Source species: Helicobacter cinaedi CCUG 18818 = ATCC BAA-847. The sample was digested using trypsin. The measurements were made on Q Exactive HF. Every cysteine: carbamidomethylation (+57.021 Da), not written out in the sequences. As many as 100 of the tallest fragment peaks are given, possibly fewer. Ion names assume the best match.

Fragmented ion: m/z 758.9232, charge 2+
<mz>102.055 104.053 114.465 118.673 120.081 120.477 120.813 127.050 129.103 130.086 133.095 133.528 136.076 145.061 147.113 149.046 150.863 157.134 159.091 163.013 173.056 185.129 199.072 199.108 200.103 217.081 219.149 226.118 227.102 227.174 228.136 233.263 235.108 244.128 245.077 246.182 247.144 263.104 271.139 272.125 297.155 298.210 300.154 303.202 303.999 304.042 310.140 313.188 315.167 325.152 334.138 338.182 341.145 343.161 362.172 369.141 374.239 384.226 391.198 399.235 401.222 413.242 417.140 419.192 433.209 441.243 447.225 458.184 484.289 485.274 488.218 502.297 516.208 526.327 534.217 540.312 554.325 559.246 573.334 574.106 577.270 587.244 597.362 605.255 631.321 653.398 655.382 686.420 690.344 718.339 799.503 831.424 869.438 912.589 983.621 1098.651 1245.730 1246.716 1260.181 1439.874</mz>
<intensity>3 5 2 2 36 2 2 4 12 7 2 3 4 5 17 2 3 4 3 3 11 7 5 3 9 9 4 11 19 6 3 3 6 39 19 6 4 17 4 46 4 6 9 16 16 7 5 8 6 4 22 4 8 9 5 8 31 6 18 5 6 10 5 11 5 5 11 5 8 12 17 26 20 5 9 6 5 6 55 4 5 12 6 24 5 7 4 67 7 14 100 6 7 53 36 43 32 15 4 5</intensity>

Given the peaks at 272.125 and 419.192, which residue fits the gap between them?
The match is phenylalanine (F): gap 147.067, residue mass 147.068.

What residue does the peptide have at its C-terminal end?
Lysine, i.e. K.

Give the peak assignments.
147.113 y1 +K, 246.182 y2 +V, 303.202 y3 +G, 374.239 y4 +A, 502.297 y5 +Q, 573.334 y6 +A, 686.420 y7 +L, 799.503 y8 +I, 912.589 y9 +I, 983.621 y10 +A, 1098.651 y11 +D, 173.056 b2 +N[+0.9840]G, 272.125 b3 +V, 419.192 b4 +F, 534.217 b5 +D, 605.255 b6 +A, 718.339 b7 +I, 831.424 b8 +I, 129.103 y1-H2O, 130.086 y1-NH3, 485.274 y5-NH3, 516.208 b5-H2O, 587.244 b6-H2O, 145.061 a2, 244.128 a3, 391.198 a4, 690.344 a7, 157.134 internal AI-CO, 185.129 internal AI, 200.103 internal AQ, 219.149 internal VF-CO, 227.174 internal II, 228.136 internal AGV, 235.108 internal FD-CO, 247.144 internal VF, 263.104 internal FD, 271.139 internal AQA, 298.210 internal AII, 300.154 internal DAI, 313.188 internal LAQ, 334.138 internal FDA, 362.172 internal VFD, 384.226 internal LAQA, 413.242 internal DAII, 433.209 internal VFDA, 447.225 internal FDAI, 120.081 imm. F

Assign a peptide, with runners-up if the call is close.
{"N[+0.9840]GVFDAIILAQAGVK": "very strong, 99%"}

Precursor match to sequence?
By calculation the m/z is 758.9221, which means an error of +1.4 ppm.